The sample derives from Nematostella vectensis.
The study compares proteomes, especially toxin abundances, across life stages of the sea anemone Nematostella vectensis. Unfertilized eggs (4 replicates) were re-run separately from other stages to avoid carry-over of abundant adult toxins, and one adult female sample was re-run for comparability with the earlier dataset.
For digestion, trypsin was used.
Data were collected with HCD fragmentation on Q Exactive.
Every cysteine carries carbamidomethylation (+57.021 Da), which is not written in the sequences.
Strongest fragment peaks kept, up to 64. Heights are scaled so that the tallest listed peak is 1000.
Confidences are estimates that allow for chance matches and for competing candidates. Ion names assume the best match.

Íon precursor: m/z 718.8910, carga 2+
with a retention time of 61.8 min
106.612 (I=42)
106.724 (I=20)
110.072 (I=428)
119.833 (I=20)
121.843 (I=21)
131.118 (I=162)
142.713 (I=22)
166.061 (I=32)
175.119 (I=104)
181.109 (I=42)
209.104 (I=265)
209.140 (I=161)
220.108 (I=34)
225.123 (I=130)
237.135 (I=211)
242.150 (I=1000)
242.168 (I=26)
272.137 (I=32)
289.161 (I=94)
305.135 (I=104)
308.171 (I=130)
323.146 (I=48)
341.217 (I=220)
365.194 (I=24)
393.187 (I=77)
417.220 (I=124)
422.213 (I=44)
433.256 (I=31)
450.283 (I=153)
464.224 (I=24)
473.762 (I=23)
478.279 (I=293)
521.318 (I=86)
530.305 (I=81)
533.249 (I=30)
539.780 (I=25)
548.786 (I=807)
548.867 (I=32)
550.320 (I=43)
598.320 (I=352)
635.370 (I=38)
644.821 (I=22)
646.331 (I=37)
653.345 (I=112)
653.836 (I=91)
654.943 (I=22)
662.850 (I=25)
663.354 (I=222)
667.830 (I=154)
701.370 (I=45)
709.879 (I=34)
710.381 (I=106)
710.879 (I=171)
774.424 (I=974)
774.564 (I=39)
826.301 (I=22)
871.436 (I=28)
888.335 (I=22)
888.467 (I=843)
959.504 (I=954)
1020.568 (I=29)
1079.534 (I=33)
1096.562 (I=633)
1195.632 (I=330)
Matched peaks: 175.12 -> y_1 +R; 289.16 -> y_2 +N; 417.22 -> y_3 +Q; 530.31 -> y_4 +L; 774.42 -> y_6 +PF; 888.47 -> y_7 +N; 959.50 -> y_8 +A; 1096.56 -> y_9 +H; 548.79 -> y_9^2; 1195.63 -> y_10 +V; 598.32 -> y_10^2; 242.15 -> b_2 +IQ; 341.22 -> b_3 +V; 478.28 -> b_4 +H; 663.35 -> b_6 +AN; 1020.57 -> b_9 +PFL; 272.14 -> y_2-NH3; 871.44 -> y_7-NH3; 1079.53 -> y_9-NH3; 653.84 -> y_11-NH3^2; 225.12 -> b_2-NH3; 646.33 -> b_6-NH3; 450.28 -> a_4; 709.88 -> p-H2O^2; 710.38 -> p-NH3^2; 181.11 -> int(HA-CO); 209.10 -> int(HA); 209.14 -> int(VH-CO); 237.14 -> int(VH); 308.17 -> int(VHA); 323.15 -> int(HAN); 365.19 -> int(QVH); 422.21 -> int(VHAN); 110.07 -> imm H; 710.88 -> p-NH3^2 isotope
Proposed peptides: {"IQVHANPFLQNR": "99%"}
Molecular formula: C64H101N21O17 | Mass error: -0.7 ppm | Explained intensity: 87% | Bond coverage: 9 of 11 | Protein match: Vitellogenin (NEMVEDRAFT_v1g205229, A7S177) | Taxon: Nematostella vectensis | Measured neutral mass: 1435.767 Da